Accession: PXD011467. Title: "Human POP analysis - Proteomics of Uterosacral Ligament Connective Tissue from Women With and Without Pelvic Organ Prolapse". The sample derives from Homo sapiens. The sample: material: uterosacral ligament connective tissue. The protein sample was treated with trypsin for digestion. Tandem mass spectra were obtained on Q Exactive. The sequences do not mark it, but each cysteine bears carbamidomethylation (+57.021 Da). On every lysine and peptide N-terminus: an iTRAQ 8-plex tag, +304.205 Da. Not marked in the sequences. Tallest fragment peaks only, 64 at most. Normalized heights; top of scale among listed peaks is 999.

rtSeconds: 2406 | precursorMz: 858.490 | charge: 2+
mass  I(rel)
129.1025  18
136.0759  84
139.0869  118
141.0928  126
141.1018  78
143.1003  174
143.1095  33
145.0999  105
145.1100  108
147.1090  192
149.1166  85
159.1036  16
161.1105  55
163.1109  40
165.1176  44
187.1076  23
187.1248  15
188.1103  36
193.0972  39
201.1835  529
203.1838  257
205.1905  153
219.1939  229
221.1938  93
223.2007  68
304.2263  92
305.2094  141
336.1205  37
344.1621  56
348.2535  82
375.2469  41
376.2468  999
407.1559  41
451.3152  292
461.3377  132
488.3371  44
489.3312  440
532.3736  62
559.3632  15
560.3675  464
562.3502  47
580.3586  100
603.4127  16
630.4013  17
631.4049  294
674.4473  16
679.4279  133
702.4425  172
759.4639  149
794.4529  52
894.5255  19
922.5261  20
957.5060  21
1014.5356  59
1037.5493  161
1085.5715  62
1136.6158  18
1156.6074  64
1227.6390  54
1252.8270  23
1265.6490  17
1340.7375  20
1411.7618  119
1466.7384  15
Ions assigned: 136.0759 is Imm-Y, 305.2094 is whole tag, 348.2535 is a_1, 376.2468 is b_1, 407.1559 is int. AGYD, 451.3152 is y_1, 461.3377 is a_2, 489.3312 is b_2, 532.3736 is a_3, 560.3675 is b_3, 562.3502 is y_2-H2O, 580.3586 is y_2, 603.4127 is a_4, 631.4049 is b_4, 674.4473 is a_5, 679.4279 is y_3, 702.4425 is b_5, 759.4639 is b_6, 794.4529 is y_4, 894.5255 is a_7, 922.5261 is b_7, 957.5060 is y_5, 1014.5356 is y_6, 1037.5493 is b_8, 1085.5715 is y_7, 1136.6158 is b_9, 1156.6074 is y_8, 1227.6390 is y_9, 1265.6490 is b_10, 1340.7375 is y_10
First choice: ALAAAGYDVEK (very strong)
Molecular formula: C63[13C]14H126N18[15N]2O23; Explained intensity: 58%; Backbone bonds with an ion: 10 of 10; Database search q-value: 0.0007